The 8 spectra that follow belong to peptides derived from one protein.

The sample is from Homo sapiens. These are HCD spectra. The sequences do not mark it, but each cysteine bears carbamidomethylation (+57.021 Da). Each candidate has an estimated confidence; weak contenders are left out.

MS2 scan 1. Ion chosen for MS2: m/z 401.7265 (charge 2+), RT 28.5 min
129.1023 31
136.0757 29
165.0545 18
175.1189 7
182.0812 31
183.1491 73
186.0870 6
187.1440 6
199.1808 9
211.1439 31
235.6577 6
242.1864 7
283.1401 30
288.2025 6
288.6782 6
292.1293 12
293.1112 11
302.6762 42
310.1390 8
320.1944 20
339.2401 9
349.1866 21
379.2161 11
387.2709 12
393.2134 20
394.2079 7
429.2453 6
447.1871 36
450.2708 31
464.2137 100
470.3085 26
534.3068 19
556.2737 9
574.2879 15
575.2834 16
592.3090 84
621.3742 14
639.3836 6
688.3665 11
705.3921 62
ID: PLKPGQY
P(correct): 98%
Other contenders: none in contention
What each peak is: {"y4": 464.2137, "y5": 592.3090, "a2": 183.1491, "y6": 705.3921, "b6-NH3²⁺": 302.6762, "y4-NH3": 447.1871, "y1": 182.0812, "b2": 211.1439, "internal PGQ": 283.1401, "Y immonium": 136.0757, "parent-NH3²⁺": 393.2134, "y5-NH3": 575.2834, "b6": 621.3742, "y2-H2O": 292.1293, "y6-NH3": 688.3665, "y2-NH3": 293.1112, "b3": 339.2401, "y2": 310.1390, "internal LK": 242.1864, "internal GQ": 186.0870}

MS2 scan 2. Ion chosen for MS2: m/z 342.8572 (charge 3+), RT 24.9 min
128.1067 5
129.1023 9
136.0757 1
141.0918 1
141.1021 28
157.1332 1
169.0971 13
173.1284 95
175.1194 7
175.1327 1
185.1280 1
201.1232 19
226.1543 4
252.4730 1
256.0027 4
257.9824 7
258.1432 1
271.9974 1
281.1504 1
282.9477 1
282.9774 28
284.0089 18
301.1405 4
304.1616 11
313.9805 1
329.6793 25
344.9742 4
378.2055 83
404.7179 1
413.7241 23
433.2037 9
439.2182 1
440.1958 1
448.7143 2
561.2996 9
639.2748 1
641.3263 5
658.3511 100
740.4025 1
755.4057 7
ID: SLAPPKEER
P(correct): 99%
Other contenders: none in contention
What each peak is: {"y5": 658.3511, "a2": 173.1284, "y6²⁺": 378.2055, "internal AP-CO": 141.1021, "y5²⁺": 329.6793, "y7²⁺": 413.7241, "b2": 201.1232, "internal AP": 169.0971, "y2": 304.1616, "y4": 561.2996, "y3": 433.2037, "y6": 755.4057, "y1": 175.1194, "y5-NH3": 641.3263, "internal PK": 226.1543, "internal LA-CO": 157.1332, "y7-H2O²⁺": 404.7179, "internal LA": 185.1280, "y6³⁺": 252.4730, "internal KE": 258.1432, "y4²⁺": 281.1504}

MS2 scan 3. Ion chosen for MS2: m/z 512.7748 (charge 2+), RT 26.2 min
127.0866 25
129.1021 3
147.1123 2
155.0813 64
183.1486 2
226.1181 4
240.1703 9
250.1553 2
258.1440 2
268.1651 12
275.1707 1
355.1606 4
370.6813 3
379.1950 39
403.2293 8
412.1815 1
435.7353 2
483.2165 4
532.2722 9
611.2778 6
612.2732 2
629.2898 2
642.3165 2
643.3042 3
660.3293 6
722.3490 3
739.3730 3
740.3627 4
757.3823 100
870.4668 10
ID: GPLPQEGAQK
P(correct): 99%
Other contenders: none in contention
What each peak is: {"y7": 757.3823, "b2": 155.0813, "y7²⁺": 379.1950, "a2": 127.0866, "b3": 268.1651, "y8": 870.4668, "a3": 240.1703, "y5": 532.2722, "y4": 403.2293, "y6": 660.3293, "internal PQEGAQ": 611.2778, "internal PQ": 226.1181, "internal PQE": 355.1606, "y7-NH3": 740.3627, "internal PQEGA": 483.2165, "y7-H2O": 739.3730, "y6-NH3": 643.3042, "y1-H2O": 129.1021, "y7-NH3²⁺": 370.6813, "b3-H2O": 250.1553, "y1": 147.1123, "y6-H2O": 642.3165, "y2-NH3": 258.1440, "y8²⁺": 435.7353, "internal PQEG": 412.1815, "y2": 275.1707}

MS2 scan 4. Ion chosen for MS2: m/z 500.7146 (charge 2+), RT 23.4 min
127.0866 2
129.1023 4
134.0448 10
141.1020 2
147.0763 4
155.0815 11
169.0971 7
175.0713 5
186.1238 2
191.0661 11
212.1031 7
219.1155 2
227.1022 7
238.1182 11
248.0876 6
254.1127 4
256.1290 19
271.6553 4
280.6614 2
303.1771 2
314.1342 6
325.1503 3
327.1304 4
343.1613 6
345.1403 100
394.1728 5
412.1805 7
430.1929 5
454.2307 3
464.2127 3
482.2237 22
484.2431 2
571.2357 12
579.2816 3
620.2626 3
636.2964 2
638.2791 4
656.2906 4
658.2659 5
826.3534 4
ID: SSPASPEPGGD
P(correct): 99%
Other contenders: none in contention
What each peak is: {"y4": 345.1403, "internal PASPE": 482.2237, "internal SPA": 256.1290, "y6": 571.2357, "internal PG": 155.0815, "internal SPA-H2O": 238.1182, "y2": 191.0661, "y1": 134.0448, "b5-H2O": 412.1805, "internal PA": 169.0971, "internal PGG": 212.1031, "internal PE": 227.1022, "y3": 248.0876, "internal SPE": 314.1342, "b4": 343.1613, "b5": 430.1929, "y7": 658.2659, "b2": 175.0713, "b7": 656.2906, "a2": 147.0763, "y4-H2O": 327.1304, "b3-H2O": 254.1127, "b7-H2O": 638.2791, "y9": 826.3534, "b4-H2O": 325.1503, "internal PG-CO": 127.0866, "internal PA-CO": 141.1020}

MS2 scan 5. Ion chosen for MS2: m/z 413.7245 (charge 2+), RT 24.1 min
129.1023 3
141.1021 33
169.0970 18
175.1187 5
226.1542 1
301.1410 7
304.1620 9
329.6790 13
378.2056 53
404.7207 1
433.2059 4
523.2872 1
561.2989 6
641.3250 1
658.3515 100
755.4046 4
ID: APPKEER
P(correct): 99%
Other contenders: none in contention
What each peak is: {"y5": 658.3515, "y6²⁺": 378.2056, "a2": 141.1021, "b2": 169.0970, "y5²⁺": 329.6790, "y2": 304.1620, "y4": 561.2989, "y1": 175.1187, "y3": 433.2059, "y6": 755.4046, "y5-NH3": 641.3250, "parent-H2O²⁺": 404.7207, "internal PK": 226.1542, "b5": 523.2872}

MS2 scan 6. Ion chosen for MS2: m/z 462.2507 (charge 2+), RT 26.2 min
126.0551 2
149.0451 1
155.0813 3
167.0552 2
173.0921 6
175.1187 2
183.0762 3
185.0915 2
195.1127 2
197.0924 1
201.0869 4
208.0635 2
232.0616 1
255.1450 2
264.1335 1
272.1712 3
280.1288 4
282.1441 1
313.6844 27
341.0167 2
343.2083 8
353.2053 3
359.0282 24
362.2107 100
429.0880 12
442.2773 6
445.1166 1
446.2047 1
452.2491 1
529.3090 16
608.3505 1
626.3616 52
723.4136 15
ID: EAPPSVAPR
P(correct): 99%
Other contenders: none in contention
What each peak is: {"y7²⁺": 362.2107, "y6": 626.3616, "y6²⁺": 313.6844, "y5": 529.3090, "y7": 723.4136, "y3": 343.2083, "a2": 173.0921, "y4": 442.2773, "b2": 201.0869, "b3-H2O": 280.1288, "y2": 272.1712, "y7-H2O²⁺": 353.2053, "b2-H2O": 183.0762, "y2-NH3": 255.1450, "internal PP": 195.1127, "y1": 175.1187, "internal PS": 185.0915, "y6-H2O": 608.3505, "internal PPSVA": 452.2491, "internal PPS-H2O": 264.1335, "internal PPS": 282.1441}

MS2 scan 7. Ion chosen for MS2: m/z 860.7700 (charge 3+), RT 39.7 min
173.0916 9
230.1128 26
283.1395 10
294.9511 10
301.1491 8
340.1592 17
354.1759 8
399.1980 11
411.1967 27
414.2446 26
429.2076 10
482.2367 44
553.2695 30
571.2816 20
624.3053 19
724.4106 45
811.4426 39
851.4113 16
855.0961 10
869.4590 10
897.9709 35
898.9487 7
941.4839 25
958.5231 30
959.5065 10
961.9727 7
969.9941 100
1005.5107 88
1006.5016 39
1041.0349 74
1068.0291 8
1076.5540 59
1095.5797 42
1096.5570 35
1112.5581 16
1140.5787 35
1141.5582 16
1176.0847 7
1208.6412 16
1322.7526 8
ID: TAGAGAAAAGSGSNSQLLHFSPAAAPAAR
P(correct): 99%
Other contenders: none in contention
What each peak is: {"y20²⁺": 969.9941, "y21²⁺": 1005.5107, "y22²⁺": 1041.0349, "y23²⁺": 1076.5540, "y8": 724.4106, "b7-H2O": 482.2367, "y11": 1095.5797, "y9": 811.4426, "y25²⁺": 1140.5787, "y18²⁺": 897.9709, "b8-H2O": 553.2695, "y10": 958.5231, "b6-H2O": 411.1967, "y4": 414.2446, "b3": 230.1128, "y19²⁺": 941.4839, "b8": 571.2816, "b9-H2O": 624.3053, "b5-H2O": 340.1592, "y12": 1208.6412, "b6": 429.2076, "parent-NH3³⁺": 855.0961, "y17²⁺": 869.4590, "b4-H2O": 283.1395, "b2": 173.0916, "b4": 301.1491, "y23-NH3²⁺": 1068.0291, "y26²⁺": 1176.0847}

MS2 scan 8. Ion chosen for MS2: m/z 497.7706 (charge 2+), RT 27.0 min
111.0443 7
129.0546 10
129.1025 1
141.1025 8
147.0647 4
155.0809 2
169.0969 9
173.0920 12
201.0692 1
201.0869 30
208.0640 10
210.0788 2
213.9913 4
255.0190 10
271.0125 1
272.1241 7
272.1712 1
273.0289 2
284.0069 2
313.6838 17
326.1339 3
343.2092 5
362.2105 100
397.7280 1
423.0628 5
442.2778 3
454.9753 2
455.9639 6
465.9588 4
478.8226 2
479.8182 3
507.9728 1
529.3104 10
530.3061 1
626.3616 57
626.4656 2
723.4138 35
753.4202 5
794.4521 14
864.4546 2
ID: AEAPPSVAPR
P(correct): 99%
Other contenders: none in contention
What each peak is: {"y7²⁺": 362.2105, "y6": 626.3616, "y7": 723.4138, "b2": 201.0869, "y6²⁺": 313.6838, "y8": 794.4521, "a2": 173.0920, "y5": 529.3104, "internal AP": 169.0969, "internal AP-CO": 141.1025, "b3": 272.1241, "y3": 343.2092, "y4": 442.2778, "y2": 272.1712, "y8²⁺": 397.7280}

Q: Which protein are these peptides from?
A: Protein Daple (CCDC88C, Q9P219).